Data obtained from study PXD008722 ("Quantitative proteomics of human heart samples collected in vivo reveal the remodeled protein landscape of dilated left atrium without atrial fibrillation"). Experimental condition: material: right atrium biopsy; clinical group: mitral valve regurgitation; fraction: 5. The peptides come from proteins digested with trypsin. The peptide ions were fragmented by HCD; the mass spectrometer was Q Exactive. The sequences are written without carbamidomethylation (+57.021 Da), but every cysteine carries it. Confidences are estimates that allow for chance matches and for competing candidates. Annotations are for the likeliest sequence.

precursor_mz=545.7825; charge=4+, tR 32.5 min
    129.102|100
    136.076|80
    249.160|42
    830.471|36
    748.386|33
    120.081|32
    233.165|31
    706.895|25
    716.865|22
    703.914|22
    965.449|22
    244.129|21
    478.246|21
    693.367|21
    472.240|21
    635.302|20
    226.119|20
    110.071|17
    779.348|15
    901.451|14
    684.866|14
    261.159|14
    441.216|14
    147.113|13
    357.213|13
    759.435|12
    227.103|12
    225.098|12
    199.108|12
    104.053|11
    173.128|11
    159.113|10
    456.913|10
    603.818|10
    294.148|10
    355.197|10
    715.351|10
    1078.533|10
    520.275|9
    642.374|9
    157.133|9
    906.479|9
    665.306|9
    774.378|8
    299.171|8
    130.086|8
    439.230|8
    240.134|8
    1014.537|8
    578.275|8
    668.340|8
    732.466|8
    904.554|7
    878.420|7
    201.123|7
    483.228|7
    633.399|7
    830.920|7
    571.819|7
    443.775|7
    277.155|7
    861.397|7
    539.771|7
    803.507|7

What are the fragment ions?
y1-H2O at 129.102; imm Y at 136.076; a2 at 249.160; b6 at 748.386; imm F at 120.081; y12++ at 716.865; y8 at 965.449; int(DK) at 244.129; y12+++ at 478.246; int(DKID) at 472.240; imm H at 110.071; y6 at 779.348; y8-CH4SO at 901.451; y12-CH4SO++ at 684.866; y3 at 441.216; y1 at 147.113; int(DKI) at 357.213; int(PE) at 227.103; int(SH) at 225.098; int(PE-CO) at 199.108; imm M at 104.053; int(LS-CO) at 173.128; y10++ at 603.818; y2 at 294.148; int(PEK) at 355.197; y6-CH4SO at 715.351; y9 at 1078.533; b4 at 520.275; y5 at 665.306; y13++ at 774.378; y1-NH3 at 130.086; y9-CH4SO at 1014.537; y4 at 578.275; y11++ at 668.340; y7 at 878.420; int(LS) at 201.123; y8++ at 483.228; y14++ at 830.920; y10-CH4SO++ at 571.819; b2 at 277.155; y7-NH3 at 861.397; y9++ at 539.771

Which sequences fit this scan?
{"LYDKIDPEKLSVNSHFM(+15.99)K": 0.99}

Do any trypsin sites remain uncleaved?
Uncut after K4 and K9; total 2.

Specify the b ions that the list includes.
b2, b4 and b6.

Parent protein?
Acyl carrier protein, mitochondrial (NDUFAB1, O14561), residues 89 to 106.

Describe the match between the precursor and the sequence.
Compared with the calculated m/z (545.7819), the error amounts to +1.2 ppm.